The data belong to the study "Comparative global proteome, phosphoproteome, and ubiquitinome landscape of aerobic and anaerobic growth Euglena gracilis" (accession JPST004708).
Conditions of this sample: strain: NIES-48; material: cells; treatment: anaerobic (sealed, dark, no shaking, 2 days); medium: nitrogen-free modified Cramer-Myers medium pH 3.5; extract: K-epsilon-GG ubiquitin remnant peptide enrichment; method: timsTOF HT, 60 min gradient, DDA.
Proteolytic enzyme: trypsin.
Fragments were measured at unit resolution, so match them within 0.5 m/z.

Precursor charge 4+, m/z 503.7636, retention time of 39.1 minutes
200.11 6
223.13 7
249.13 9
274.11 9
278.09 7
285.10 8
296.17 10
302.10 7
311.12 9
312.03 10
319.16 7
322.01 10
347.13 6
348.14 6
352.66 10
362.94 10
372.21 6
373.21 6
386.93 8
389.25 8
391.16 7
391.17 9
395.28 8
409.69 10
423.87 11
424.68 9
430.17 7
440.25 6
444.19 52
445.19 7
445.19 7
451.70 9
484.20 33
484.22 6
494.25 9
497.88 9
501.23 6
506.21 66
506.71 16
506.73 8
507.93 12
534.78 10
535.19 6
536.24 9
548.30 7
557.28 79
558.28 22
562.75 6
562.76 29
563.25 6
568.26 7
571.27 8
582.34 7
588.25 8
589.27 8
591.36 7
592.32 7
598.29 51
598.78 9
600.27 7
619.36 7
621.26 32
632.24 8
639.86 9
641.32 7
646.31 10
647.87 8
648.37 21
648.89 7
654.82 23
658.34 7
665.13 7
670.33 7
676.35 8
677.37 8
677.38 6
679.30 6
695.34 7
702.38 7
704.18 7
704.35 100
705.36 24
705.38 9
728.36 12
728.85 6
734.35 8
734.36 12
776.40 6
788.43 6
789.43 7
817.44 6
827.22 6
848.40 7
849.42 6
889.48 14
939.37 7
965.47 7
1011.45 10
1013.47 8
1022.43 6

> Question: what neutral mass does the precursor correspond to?
Using (m/z − 1.00728) × 4, the mass is 2011.025 Da.

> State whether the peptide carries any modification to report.
No, none.

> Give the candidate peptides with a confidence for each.
RATDIFLAIYNIHHDGR 0.99

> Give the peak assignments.
347.13: y3 +DGR, 484.20: y4 +H, 621.26: y5 +H, 734.36: y6 +I, 848.40: y7 +N, 1011.45: y8 +Y, 506.21: y8^2, 562.76: y9^2 +I, 598.29: y10^2 +A, 654.82: y11^2 +L, 728.36: y12^2 +F, 444.19: b4, 557.28: b5 +I, 704.35: b6 +F, 352.66: b6^2, 817.44: b7 +L, 409.69: b7^2, 501.23: b9^2 +AI, 639.86: b11^2 +YN, 200.11: a2, 676.35: a6, 311.12: b3-H2O or y5^2, 445.19: b4 13C, 558.28: b5 13C, 705.36: b6 13C

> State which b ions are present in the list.
b4, b5, b6, b7, b9 and b11.

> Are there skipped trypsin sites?
Uncut after R1; total 1.

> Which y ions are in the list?
y3, y4, y5, y6, y7, y8, y9, y10, y11 and y12.